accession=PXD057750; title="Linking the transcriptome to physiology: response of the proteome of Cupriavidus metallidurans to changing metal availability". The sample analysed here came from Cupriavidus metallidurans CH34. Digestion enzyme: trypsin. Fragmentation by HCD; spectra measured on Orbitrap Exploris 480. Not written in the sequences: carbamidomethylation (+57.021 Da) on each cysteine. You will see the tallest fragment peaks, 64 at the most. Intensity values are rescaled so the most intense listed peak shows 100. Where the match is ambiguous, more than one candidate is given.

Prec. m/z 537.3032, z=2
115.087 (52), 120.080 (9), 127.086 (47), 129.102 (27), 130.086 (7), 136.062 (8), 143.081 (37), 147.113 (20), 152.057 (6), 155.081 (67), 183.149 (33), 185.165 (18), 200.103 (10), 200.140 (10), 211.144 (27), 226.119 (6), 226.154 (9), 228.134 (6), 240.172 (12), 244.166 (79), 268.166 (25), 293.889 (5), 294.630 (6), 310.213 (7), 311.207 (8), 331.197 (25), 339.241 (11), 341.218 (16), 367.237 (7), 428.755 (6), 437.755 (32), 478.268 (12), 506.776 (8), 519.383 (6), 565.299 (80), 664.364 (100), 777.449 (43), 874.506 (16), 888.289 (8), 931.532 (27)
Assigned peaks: y1 +K 147.113, y2 +P 244.166, y3 +S 331.197, y4 +F 478.268, y5 +S 565.299, y6 +V 664.364, y7 +L 777.449, y8 +P 874.506, y8++ 437.755, y9 +G 931.532, b2 +AA 143.081, b3 +G 200.103, y1-H2O 129.102, y1-NH3 130.086, y2-H2O 226.154, a2 115.087, GP-CO internal 127.086, GP internal 155.081, PL-CO internal 183.149, PL internal 211.144, AGP internal 226.119, GPL internal 268.166, PLV internal 310.213, immonium F 120.080
ID: AAGPLVSFSPK
Confidence: 99%
Runners-up: -
Theoretical neutral mass: 1072.5917 Da
Error: +0.1 ppm
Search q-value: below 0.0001
Protein: Deoxyguanosinetriphosphate triphosphohydrolase-like protein (dgt, Q1LI89)
Taxon: Cupriavidus metallidurans
Order taken from the database: none